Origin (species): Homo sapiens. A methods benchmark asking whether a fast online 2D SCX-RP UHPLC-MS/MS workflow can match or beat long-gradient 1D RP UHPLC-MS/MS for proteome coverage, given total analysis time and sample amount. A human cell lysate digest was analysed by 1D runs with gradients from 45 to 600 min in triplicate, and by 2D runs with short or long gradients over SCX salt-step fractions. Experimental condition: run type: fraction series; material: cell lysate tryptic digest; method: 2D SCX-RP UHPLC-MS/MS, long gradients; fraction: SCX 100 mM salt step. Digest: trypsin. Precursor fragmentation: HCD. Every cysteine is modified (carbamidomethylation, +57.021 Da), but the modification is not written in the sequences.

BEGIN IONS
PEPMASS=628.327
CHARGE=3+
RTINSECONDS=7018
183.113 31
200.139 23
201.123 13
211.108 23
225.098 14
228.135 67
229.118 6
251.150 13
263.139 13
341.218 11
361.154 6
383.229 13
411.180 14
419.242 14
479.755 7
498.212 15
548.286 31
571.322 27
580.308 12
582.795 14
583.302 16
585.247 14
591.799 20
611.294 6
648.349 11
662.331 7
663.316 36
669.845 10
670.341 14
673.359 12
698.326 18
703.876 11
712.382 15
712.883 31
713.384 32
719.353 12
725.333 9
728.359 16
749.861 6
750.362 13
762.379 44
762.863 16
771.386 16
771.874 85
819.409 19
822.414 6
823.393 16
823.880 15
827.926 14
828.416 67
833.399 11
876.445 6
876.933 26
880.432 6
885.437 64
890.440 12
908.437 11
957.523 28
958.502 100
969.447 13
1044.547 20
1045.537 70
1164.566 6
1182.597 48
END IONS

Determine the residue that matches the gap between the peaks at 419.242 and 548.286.
A residue mass of 129.043, that of glutamate (E), matches the observed gap of 129.044.

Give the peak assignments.
- 419.242: y3
- 548.286: y4
- 663.316: y5
- 762.379: y6
- 958.502: y8
- 479.755: y8^2+
- 1045.537: y9
- 1182.597: y10
- 591.799: y10^2+
- 648.349: y11^2+
- 728.359: y12^2+
- 771.874: y13^2+
- 828.416: y14^2+
- 885.437: y15^2+
- 228.135: b2
- 341.218: b3
- 582.795: y10-H2O^2+
- 719.353: y12-H2O^2+
- 762.863: y13-H2O^2+
- 819.409: y14-H2O^2+
- 876.933: y15-NH3^2+
- 211.108: b2-NH3
- 908.437: b8-NH3
- 200.139: a2
- 183.113: int(LS-H2O)
- 201.123: int(LS)
- 225.098: int(HS)
- 251.150: int(IH)
- 361.154: int(LSC)
- 383.229: int(SPVV)
- 411.180: int(CIH)
- 498.212: int(SCIH)
- 583.302: y10-H2O^2+ 13C

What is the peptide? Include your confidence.
1) LNLSCIHSPVVN[Deamidated]ELMR: very strong

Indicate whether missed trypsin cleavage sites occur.
No, none.

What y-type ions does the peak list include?
y3, y4, y5, y6, y8, y9, y10, y11, y12, y13, y14 and y15.